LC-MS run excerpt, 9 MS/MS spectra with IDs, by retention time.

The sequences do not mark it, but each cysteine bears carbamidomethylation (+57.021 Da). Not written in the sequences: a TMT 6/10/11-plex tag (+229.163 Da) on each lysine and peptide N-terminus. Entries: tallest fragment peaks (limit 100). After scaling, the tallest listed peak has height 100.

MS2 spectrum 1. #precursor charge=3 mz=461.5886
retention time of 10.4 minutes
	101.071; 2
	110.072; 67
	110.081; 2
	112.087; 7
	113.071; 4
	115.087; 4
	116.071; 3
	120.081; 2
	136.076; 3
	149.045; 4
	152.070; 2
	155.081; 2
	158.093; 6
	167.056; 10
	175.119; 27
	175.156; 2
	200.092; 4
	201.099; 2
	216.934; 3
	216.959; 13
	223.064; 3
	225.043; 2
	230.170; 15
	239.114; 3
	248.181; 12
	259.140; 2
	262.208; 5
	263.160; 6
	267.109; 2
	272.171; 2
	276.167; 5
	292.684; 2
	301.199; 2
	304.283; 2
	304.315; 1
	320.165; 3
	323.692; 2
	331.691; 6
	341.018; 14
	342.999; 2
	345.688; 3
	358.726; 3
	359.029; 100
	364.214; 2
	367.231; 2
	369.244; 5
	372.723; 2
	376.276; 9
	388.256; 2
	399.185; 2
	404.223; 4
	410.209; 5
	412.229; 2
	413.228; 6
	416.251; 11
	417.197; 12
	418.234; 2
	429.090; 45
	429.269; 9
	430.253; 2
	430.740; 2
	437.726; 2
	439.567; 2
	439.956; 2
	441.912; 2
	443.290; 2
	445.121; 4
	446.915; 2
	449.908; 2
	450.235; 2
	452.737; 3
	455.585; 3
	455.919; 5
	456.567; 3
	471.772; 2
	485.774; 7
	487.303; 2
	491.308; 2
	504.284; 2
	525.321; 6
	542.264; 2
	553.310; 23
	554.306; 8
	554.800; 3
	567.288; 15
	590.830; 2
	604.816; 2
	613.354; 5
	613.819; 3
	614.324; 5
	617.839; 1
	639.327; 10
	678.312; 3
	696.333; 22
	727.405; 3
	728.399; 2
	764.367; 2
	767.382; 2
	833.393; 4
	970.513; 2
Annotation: y1 +R 175.12, y2 +T 276.17, y3 +H 413.23, y4 +E 542.26, y5 +P 639.33, y5^2 320.17, b4^2 372.72, b6 +PE 970.51, b6^2 485.77, b7^2 +H 554.31, b8^2 +T 604.82, y1-17 158.09, y2-17 259.14, b3-17 613.35, b4-17 727.41, b4-17^2 364.21, precursor-18^3 455.59, precursor-17^3 455.92, H immonium 110.07, R-17 immonium 112.09, F immonium 120.08, cleaved tag 230.17
Candidates, best first:
- RPFNPEHTR (confident)
Matched intensity: 29%
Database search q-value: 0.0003
Likely co-fragmented peptide: WHHEYQTR [z=3] - y3 404.22, b2 553.31, y4 567.29, y5 696.33, y6 833.39

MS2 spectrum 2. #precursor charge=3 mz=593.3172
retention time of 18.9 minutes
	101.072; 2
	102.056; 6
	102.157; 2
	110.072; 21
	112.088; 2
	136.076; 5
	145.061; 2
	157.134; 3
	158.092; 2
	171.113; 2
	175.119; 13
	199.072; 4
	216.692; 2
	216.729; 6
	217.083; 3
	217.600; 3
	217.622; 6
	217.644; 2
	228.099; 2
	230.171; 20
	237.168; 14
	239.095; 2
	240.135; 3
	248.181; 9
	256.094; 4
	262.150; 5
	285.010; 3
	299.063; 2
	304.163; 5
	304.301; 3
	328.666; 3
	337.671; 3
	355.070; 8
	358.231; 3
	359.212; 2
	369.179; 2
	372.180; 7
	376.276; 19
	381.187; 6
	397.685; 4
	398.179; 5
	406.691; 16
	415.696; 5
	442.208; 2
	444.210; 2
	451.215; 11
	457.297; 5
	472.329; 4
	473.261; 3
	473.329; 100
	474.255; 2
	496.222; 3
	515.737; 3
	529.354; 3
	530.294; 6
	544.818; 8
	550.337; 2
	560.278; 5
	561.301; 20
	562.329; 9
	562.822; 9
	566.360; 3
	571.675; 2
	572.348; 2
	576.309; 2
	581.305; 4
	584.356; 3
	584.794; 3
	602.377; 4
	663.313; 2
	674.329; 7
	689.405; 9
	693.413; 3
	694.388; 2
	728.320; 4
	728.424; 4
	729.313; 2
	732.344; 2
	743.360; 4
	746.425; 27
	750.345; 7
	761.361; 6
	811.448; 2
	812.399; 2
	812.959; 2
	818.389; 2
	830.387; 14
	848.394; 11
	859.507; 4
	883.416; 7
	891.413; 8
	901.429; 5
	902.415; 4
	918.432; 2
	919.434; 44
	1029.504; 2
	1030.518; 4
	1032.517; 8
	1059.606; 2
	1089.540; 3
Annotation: y1 +K 376.28, y2 +P 473.33, y2^2 237.17, y3 +E 602.38, y4 +S 689.41, y5 +G 746.43, y6 +I 859.51, b1 +E 359.21, b2 +N 473.26, b4 +SN 674.33, b5 +S 761.36, b6 +S 848.39, b7 +A 919.43, b8 +I 1032.52, b9 +G 1089.54, y3-18 584.36, b5-18 743.36, b6-18 830.39, b7-18 901.43, b7-17 902.42, int. GS 145.06, int. IG 171.11, int. SE-18 199.07, int. SE 217.08, E immonium 102.06, cleaved tag 230.17
Candidates, best first:
- ENSNSSAIGSEPK (confident)
Matched intensity: 49%
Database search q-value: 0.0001

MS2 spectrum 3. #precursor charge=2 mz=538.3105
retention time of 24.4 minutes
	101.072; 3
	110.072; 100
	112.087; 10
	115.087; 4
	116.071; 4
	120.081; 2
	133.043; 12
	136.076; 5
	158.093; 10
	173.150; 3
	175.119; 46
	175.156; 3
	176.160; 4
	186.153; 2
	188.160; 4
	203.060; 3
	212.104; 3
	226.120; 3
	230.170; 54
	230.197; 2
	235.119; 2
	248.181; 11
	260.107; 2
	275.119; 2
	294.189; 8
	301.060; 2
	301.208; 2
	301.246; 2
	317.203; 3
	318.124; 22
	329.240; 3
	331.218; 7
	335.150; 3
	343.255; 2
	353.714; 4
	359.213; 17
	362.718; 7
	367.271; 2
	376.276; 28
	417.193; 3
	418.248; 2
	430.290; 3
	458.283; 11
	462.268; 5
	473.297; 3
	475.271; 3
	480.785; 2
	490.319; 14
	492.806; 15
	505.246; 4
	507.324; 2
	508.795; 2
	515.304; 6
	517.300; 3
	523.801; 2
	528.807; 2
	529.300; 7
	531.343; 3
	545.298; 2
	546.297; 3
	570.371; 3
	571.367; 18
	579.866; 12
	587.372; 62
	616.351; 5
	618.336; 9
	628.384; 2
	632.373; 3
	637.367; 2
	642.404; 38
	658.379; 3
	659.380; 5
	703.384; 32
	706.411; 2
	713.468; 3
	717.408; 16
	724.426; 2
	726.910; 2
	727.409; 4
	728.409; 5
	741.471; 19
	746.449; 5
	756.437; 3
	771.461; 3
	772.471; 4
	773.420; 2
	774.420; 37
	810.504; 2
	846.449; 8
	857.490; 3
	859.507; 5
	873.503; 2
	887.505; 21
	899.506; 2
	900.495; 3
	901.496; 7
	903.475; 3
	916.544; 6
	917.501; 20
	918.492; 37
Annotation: y1 +R 175.12, y2 +C 335.15, y5 +IAV 618.34, y6 +V 717.41, b1 +E 359.21, b2 +V 458.28, b3 +I 571.37, b4 +A 642.40, b5 +V 741.47, b6 +C 901.50, y1-17 158.09, y2-17 318.12, y3-17 417.19, a1 331.22, a2 430.29, a6 873.50, precursor-18^2 529.30, R-17 immonium 112.09, C(cam) immonium 133.04, cleaved tag 230.17
Candidates, best first:
- EVIAVCR (confident)
Matched intensity: 34%
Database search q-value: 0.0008

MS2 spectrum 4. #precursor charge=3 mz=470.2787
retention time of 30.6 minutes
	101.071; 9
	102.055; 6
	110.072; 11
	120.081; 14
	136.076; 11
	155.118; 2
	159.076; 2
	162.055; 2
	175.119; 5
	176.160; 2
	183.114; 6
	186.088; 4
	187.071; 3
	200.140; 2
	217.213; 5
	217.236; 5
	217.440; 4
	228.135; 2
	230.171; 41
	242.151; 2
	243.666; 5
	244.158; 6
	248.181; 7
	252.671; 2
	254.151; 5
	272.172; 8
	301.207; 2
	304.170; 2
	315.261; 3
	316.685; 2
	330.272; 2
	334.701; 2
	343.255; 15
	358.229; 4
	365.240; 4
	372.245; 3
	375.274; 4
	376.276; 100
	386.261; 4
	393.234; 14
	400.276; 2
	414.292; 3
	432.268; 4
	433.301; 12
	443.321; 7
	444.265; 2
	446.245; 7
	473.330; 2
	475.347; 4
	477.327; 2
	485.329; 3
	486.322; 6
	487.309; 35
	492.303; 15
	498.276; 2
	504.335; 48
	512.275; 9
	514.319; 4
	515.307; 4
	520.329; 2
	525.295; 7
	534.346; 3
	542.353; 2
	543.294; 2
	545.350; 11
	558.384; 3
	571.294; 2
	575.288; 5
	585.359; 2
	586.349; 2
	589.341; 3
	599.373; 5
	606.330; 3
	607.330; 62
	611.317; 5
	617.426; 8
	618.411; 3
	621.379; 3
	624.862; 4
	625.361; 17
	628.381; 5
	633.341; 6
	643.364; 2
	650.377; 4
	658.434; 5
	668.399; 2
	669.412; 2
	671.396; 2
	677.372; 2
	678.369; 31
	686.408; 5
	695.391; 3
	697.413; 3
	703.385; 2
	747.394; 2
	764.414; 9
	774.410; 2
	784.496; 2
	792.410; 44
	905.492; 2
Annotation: y1 +K 376.28, y2 +Q 504.34, y2^2 252.67, y3 +L 617.43, b1 +Y 393.23, b2 +V 492.30, b3 +D 607.33, b4 +A 678.37, b5 +N 792.41, b6 +L 905.49, y2-18 486.32, y2-17 487.31, y2-17^2 244.16, a1 365.24, a4 650.38, a5 764.41, int. DA-28 159.08, int. AN 186.09, int. DA 187.07, int. NL-28 200.14, int. NL 228.14, int. LQ 242.15, Q immonium 101.07, Y immonium 136.08, cleaved tag 230.17
Candidates, best first:
- YVDANLQK (confident)
Matched intensity: 59%
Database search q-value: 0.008
Protein: Mortality factor 4-like protein 1 (Morf4l1, Q6AYU1)
Taxon: Rattus norvegicus

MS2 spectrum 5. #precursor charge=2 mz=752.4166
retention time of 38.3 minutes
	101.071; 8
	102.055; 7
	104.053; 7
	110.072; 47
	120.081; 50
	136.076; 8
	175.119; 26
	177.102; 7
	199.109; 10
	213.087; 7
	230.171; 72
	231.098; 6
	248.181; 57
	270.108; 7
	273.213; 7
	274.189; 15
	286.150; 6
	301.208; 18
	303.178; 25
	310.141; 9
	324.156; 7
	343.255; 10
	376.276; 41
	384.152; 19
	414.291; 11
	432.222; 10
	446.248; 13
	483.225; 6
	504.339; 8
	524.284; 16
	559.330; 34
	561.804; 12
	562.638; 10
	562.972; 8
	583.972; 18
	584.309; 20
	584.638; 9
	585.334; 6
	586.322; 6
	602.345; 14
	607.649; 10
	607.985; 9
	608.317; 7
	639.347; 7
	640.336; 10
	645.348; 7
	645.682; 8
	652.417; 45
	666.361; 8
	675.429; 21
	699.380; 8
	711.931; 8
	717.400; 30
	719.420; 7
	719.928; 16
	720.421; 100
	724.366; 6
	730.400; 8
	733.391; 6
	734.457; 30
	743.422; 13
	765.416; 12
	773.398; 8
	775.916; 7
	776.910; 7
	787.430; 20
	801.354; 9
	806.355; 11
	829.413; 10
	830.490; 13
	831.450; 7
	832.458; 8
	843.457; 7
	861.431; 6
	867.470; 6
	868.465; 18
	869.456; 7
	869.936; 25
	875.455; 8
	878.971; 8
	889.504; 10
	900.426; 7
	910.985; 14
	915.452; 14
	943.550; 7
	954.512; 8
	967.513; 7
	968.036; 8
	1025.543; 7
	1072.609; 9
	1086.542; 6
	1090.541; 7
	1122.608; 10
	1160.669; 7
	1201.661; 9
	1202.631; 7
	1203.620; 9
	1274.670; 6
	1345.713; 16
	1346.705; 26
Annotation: y1 +R 175.12, y2 +Q 303.18, y3 +E 432.22, y6 +ILE 787.43, y9 +TSD 1090.54, y10 +L 1203.62, b1 +A 301.21, b2 +L 414.29, b5 +TSD 717.40, b6 +I 830.49, b8 +LE 1072.61, b9 +E 1201.66, y2-17 286.15, a1 273.21, Q immonium 101.07, E immonium 102.06, cleaved tag 230.17
Candidates, best first:
- ALTSDILEEQR (confident)
Matched intensity: 20%
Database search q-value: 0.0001

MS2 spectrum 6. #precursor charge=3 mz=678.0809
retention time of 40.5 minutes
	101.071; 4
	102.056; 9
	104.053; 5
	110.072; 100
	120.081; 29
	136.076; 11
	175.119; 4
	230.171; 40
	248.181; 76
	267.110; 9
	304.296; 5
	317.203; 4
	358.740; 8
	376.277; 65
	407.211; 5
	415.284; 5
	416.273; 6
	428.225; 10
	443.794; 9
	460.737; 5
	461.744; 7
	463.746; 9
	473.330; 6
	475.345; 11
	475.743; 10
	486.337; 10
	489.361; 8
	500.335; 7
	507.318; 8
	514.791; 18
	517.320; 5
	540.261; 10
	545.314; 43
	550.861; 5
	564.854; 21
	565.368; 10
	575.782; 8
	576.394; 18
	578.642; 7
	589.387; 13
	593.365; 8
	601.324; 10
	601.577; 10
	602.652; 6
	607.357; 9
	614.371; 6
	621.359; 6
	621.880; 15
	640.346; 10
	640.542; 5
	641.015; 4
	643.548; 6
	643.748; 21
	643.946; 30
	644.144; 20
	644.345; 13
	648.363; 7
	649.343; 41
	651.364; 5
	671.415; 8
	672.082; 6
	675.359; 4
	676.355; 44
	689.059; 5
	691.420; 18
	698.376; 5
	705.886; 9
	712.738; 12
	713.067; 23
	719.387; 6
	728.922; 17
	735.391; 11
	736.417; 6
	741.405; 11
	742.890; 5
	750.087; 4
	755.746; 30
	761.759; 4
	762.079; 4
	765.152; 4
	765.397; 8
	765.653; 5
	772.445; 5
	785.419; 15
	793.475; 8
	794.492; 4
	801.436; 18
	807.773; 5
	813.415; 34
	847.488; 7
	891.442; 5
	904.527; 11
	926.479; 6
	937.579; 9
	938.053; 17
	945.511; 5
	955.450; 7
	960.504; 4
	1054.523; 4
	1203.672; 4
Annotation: y1 +K 376.28, y2 +L 489.36, y3 +S 576.39, y4 +D 691.42, y7 +GGV 904.53, y10 +GLE 1203.67, b2^2 +KE 358.74, b3^2 +L 415.28, b4^2 +G 443.79, b5^2 +L 500.34, b6^2 +E 564.85, b7^2 +G 593.37, b8^2 +G 621.88, b9^2 +V 671.42, b10^2 +D 728.92, b11^2 +S 772.45, precursor-18^3 672.08, E immonium 102.06, cleaved tag 230.17
Candidates, best first:
- KELGLEGGVDSLK (confident)
Matched intensity: 22%
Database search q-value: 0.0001
Protein: DnaJ heat shock protein family (Hsp40) member C9 (Dnajc9, A0ABK0KXH0)
Taxon: Rattus norvegicus

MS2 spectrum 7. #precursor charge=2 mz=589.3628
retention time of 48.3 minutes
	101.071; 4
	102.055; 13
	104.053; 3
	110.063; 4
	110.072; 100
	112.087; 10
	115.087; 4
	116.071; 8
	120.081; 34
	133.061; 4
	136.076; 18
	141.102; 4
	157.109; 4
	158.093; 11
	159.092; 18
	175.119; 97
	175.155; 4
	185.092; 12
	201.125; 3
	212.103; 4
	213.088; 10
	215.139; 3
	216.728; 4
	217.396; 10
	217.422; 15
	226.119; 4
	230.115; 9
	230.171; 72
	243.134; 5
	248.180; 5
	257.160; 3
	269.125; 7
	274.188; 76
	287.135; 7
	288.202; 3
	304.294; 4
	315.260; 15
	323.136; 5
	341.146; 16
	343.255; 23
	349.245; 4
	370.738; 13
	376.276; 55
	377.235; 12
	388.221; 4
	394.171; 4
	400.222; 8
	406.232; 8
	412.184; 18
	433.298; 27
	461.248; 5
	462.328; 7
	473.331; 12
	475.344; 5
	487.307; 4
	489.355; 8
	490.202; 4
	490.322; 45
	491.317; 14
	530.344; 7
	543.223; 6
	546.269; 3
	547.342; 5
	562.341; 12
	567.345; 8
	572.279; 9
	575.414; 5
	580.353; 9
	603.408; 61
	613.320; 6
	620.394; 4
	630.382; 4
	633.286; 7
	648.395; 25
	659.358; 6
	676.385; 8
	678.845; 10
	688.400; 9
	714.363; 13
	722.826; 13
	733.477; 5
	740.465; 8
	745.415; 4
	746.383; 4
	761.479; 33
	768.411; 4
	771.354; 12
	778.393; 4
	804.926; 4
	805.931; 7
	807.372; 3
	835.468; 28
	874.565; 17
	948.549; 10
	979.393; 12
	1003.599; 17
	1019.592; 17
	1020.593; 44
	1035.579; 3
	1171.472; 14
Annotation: y1 +R 175.12, y6 688.40, y7 +F 835.47, b1 +L 343.26, b2 +F 490.32, b3 +G 547.34, b4 +T 648.40, b5 +L 761.48, b6 +L 874.57, b7 +E 1003.60, y1-18 157.11, y1-17 158.09, y2-17 287.14, y3-17 400.22, y4-17^2 257.16, b4-18 630.38, a1 315.26, a2 462.33, a4 620.39, precursor-18^2 580.35, E immonium 102.06, R-17 immonium 112.09, F immonium 120.08, cleaved tag 230.17
Candidates, best first:
- LFGTLLER (confident)
Matched intensity: 36%
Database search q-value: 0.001
Protein: Nucleolar complex protein 4 homolog (Noc4l, Q5I0I8)
Taxon: Rattus norvegicus

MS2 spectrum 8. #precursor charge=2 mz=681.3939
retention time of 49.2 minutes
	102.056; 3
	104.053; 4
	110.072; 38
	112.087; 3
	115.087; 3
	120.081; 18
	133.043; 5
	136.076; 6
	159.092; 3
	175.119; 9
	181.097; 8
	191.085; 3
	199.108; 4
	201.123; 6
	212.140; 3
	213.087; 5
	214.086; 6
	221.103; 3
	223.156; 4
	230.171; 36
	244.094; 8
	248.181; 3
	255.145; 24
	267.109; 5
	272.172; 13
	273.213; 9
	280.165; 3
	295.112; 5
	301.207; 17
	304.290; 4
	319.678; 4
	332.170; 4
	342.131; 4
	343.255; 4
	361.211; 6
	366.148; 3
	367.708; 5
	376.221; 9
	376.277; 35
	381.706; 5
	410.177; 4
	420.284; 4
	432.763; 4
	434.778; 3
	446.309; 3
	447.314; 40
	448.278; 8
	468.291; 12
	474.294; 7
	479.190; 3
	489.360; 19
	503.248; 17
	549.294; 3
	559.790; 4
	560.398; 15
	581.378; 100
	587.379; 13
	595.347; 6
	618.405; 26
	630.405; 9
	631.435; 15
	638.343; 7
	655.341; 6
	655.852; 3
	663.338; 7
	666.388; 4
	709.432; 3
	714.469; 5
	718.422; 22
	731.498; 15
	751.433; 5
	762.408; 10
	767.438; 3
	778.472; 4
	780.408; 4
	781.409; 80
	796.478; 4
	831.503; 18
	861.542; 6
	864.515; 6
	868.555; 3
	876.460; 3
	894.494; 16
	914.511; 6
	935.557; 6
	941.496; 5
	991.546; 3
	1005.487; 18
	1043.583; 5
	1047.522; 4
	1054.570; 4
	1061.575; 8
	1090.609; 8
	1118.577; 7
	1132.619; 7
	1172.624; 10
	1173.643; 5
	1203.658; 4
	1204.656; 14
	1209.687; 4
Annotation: y1 +R 175.12, y2 +P 272.17, y4 +PV 468.29, y5 +I 581.38, y7 +AD 767.44, y8 +F 914.51, y9 +F 1061.58, b1 +A 301.21, b2 +F 448.28, b3 +F 595.35, b4 +A 666.39, b5 +D 781.41, b6 +I 894.49, b7 +P 991.55, b8 +V 1090.61, y2-17 255.15, y9-18 1043.58, a1 273.21, a2 420.28, R-17 immonium 112.09, F immonium 120.08, cleaved tag 230.17
Candidates, best first:
- AFFADIPVPR (confident)
Matched intensity: 39%
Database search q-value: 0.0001
Protein: Exocyst complex component 3-like 2 (Exoc3l2, A0ABK0LK26)
Taxon: Rattus norvegicus

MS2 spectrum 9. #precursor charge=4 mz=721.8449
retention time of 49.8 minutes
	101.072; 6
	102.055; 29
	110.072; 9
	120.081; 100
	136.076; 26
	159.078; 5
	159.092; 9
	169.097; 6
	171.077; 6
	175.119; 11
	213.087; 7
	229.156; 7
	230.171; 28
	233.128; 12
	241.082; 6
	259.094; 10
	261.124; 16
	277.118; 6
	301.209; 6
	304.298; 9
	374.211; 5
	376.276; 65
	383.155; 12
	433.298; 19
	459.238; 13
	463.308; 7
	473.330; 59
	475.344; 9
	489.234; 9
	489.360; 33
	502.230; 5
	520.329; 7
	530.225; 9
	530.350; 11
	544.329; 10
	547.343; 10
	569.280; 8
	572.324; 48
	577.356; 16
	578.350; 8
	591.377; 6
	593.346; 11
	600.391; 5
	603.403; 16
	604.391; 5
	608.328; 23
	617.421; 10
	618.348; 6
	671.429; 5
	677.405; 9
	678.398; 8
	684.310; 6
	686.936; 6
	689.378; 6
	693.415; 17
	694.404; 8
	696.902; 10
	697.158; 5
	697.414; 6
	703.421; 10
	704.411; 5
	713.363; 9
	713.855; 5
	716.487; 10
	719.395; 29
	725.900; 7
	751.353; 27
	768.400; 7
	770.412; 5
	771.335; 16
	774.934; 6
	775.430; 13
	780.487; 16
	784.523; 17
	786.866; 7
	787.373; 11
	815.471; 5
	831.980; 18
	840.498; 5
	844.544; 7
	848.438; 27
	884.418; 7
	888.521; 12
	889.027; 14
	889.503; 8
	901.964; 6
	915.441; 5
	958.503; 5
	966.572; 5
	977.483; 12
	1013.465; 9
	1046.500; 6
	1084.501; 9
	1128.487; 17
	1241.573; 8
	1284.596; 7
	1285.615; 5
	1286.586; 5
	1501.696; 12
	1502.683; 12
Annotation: y1 +R 175.12, y4 +EQH 569.28, y5 +D 684.31, y6 +S 771.34, y7 +L 884.42, y8 +E 1013.47, y9 +D 1128.49, y10 +I 1241.57, y12 +PY 1501.70, y12^2 751.35, y13^2 +A 786.87, b2 +DN 459.24, b3 +L 572.32, b4 +F 719.40, b5 +E 848.44, b6 +E 977.48, b7-18 1046.50, a3 544.33, int. PYID 489.23, Q immonium 101.07, E immonium 102.06, H immonium 110.07, F immonium 120.08, Y immonium 136.08, cleaved tag 230.17, y13^2+i 787.37
Candidates, best first:
- DNLFEESTFAPYIDELSDEQHR (confident)
Matched intensity: 39%
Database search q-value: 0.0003
Protein: Reticulon-1 (Rtn1, Q64548)
Taxon: Rattus norvegicus

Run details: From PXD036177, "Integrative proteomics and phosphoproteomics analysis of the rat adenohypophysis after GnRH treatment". The sample is from Rattus norvegicus. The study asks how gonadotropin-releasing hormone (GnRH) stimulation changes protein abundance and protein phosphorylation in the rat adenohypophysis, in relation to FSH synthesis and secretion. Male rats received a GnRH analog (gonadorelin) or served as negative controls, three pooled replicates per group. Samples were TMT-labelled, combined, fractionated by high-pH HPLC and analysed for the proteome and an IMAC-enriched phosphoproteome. Sample conditions: material: adenohypophysis; multiplexed conditions: negative control and GnRH (gonadorelin) treated. enzyme=trypsin. The mass spectrometer used was Q Exactive HF, with HCD as the fragmentation method.